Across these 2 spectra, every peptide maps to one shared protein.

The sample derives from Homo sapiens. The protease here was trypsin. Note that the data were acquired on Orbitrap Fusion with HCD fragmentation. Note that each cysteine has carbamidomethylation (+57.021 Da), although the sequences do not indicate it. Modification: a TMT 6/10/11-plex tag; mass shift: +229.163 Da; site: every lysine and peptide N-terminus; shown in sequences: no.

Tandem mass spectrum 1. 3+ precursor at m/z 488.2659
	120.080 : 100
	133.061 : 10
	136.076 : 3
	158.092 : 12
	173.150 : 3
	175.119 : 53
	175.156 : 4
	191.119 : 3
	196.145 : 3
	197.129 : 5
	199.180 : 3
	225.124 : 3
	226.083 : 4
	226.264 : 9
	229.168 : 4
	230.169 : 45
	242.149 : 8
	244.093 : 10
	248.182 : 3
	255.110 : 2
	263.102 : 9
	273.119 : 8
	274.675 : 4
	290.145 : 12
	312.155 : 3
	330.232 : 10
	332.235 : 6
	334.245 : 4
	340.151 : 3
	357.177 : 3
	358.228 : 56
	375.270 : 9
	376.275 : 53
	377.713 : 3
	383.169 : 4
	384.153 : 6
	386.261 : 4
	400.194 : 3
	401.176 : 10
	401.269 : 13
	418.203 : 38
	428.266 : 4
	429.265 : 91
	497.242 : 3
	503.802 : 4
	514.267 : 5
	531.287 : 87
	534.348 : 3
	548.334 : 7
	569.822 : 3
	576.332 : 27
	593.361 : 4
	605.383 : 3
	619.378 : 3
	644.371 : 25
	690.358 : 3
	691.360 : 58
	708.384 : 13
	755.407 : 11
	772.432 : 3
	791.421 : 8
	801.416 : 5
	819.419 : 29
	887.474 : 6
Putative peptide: QAFDQILQDR
Match probability: 0.99
What each peak is:
| m/z | ion |
|---|---|
| 120.080 | imm. F |
| 158.092 | y1-17 |
| 175.119 | y1 |
| 230.169 | tag ion |
| 242.149 | int. QI |
| 244.093 | int. DQ |
| 263.102 | int. FD |
| 273.119 | y2-17 |
| 290.145 | y2 |
| 330.232 | a1 |
| 357.177 | int. DQI |
| 358.228 | b1 |
| 377.713 | y6-18^2+ |
| 400.194 | y3-18 |
| 401.176 | y3-17 |
| 401.269 | a2 |
| 418.203 | y3 |
| 429.265 | b2 |
| 531.287 | y4 |
| 548.334 | a3 |
| 576.332 | b3 |
| 644.371 | y5 |
| 691.360 | b4 |
| 755.407 | y6-17 |
| 772.432 | y6 |
| 791.421 | a5 |
| 819.419 | b5 |

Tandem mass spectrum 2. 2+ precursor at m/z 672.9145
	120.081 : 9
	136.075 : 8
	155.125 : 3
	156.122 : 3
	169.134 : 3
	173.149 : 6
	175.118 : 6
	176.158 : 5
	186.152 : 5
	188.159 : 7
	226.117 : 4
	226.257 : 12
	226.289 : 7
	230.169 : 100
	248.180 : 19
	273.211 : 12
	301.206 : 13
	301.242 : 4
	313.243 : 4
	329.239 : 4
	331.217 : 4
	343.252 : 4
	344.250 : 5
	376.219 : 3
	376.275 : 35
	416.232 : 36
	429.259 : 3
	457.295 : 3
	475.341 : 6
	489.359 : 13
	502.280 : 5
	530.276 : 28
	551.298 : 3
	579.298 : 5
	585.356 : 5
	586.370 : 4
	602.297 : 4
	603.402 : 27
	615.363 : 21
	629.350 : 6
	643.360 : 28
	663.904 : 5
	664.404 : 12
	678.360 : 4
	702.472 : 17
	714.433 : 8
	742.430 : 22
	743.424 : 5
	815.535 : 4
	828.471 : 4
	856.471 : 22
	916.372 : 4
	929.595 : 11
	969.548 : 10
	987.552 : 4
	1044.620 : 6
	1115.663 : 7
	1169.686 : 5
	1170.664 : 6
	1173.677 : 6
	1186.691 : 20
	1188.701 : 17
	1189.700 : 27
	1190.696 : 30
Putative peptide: ADNLVNLK
Match probability: 0.99
What each peak is:
| m/z | ion |
|---|---|
| 230.169 | tag ion |
| 273.211 | a1 |
| 301.206 | b1 |
| 376.275 | y1 |
| 416.232 | b2 |
| 489.359 | y2 |
| 502.280 | a3 |
| 530.276 | b3 |
| 586.370 | y3-17 |
| 603.402 | y3 |
| 615.363 | a4 |
| 643.360 | b4 |
| 663.904 | precursor-18^2+ |
| 664.404 | precursor-17^2+ |
| 702.472 | y4 |
| 714.433 | a5 |
| 742.430 | b5 |
| 828.471 | a6 |
| 856.471 | b6 |
| 929.595 | y6 |
| 969.548 | b7 |
| 1044.620 | y7 |

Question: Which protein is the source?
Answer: Integrin alpha-2 (ITGA2, P17301).

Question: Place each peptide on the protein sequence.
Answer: QAFDQILQDR (422-431), ADNLVNLK (922-929).

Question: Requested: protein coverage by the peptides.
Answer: Coverage 2% (18/1181 residues).